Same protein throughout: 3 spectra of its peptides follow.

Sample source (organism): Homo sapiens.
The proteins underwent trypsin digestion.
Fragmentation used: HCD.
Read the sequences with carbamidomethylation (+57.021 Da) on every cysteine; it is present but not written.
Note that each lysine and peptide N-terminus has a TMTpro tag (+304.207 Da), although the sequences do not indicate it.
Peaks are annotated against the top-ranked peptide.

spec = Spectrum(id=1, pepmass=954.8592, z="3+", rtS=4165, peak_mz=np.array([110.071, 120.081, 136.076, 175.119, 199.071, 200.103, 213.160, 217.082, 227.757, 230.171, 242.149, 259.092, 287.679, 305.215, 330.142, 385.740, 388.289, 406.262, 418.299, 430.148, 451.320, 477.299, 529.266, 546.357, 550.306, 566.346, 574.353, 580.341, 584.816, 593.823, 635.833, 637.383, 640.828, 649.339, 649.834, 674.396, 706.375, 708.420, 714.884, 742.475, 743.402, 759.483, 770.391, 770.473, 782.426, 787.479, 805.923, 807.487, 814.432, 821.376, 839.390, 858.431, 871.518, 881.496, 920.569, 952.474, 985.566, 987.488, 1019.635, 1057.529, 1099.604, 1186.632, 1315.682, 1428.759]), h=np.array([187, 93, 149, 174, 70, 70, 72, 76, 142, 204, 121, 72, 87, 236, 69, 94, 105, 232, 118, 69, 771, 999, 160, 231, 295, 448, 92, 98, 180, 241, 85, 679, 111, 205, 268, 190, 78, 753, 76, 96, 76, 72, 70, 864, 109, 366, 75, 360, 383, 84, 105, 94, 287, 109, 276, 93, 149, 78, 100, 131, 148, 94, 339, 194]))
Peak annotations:
477.299,b2
770.473,b5
451.320,y1
708.420,y4
637.383,y3
566.346,y2
807.487,y5
1315.682,b10
871.518,b6
920.569,y6
305.215,tag ion
406.262,b1
546.357,a3
1428.759,b11
985.566,b7
1099.604,b8
242.149,int. IQ
1019.635,y7
742.475,a5
1186.632,b9
574.353,b3
217.082,int. SE
213.160,int. VL
200.103,int. QA
199.071,int. SE-H2O
330.142,int. TNN
First choice: TAPPVTNNSEIQASEVLVAADK (99%)

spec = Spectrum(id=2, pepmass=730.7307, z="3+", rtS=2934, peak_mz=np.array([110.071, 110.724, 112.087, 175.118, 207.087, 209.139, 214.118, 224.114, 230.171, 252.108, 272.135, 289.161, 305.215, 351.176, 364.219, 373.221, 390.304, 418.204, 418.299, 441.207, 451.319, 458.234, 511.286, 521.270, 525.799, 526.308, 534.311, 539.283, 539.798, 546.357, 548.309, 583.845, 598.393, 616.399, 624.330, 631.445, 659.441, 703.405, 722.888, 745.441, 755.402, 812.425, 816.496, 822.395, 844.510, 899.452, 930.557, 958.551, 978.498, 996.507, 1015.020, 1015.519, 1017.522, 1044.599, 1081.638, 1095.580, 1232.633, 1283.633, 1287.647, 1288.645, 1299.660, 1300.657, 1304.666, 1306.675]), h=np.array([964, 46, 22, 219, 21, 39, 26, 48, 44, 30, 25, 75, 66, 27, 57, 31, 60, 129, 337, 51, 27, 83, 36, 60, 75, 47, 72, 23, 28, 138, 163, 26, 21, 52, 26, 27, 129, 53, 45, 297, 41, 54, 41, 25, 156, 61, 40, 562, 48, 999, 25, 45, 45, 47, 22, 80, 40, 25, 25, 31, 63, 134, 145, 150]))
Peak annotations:
996.507,y10
110.071,H immonium
958.551,b6
418.299,b1
745.441,b4
175.118,y1
548.309,b7++
844.510,b5
458.234,y4
1095.580,y11
305.215,tag ion
899.452,y9
390.304,a1
812.425,y8
616.399,b3
441.207,y4-NH3
978.498,y10-H2O
224.114,int. NH-CO
755.402,y7
930.557,a6
1232.633,y12
252.108,int. NH
539.798,b7-NH3++
351.176,int. VNH
214.118,int. VN
272.135,y2-H2O
539.283,y11-H2O++
112.087,R-NH3 immonium
598.393,b3-H2O
First choice: LPTEVNHVPSGPSIPADR (99%)

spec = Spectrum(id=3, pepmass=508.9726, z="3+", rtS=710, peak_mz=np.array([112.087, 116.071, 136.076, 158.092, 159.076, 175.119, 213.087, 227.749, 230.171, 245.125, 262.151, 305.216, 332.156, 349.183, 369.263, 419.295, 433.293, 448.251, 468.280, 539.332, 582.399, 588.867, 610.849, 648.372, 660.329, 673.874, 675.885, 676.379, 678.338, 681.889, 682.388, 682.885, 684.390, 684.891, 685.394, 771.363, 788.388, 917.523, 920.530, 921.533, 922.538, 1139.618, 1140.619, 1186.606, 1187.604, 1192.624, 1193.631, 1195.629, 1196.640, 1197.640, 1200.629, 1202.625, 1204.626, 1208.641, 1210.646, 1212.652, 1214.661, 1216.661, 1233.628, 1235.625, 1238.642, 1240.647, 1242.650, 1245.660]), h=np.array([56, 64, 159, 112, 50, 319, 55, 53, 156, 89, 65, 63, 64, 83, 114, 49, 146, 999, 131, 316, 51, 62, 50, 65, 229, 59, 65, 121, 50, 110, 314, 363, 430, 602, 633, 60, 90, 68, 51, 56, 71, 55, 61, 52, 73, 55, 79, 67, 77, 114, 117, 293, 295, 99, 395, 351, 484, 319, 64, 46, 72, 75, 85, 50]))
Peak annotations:
448.251,y4
175.119,y1
539.332,b4++
660.329,y6
433.293,b2++
369.263,b1++
158.092,y1-NH3
788.388,y7
245.125,y2-NH3
349.183,y3
262.151,y2
332.156,y3-NH3
305.216,tag ion
588.867,b5++
771.363,y7-NH3
112.087,R-NH3 immonium
First choice: KQPDVSSR (99%)

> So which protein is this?
Msx2-interacting protein (SPEN, Q96T58).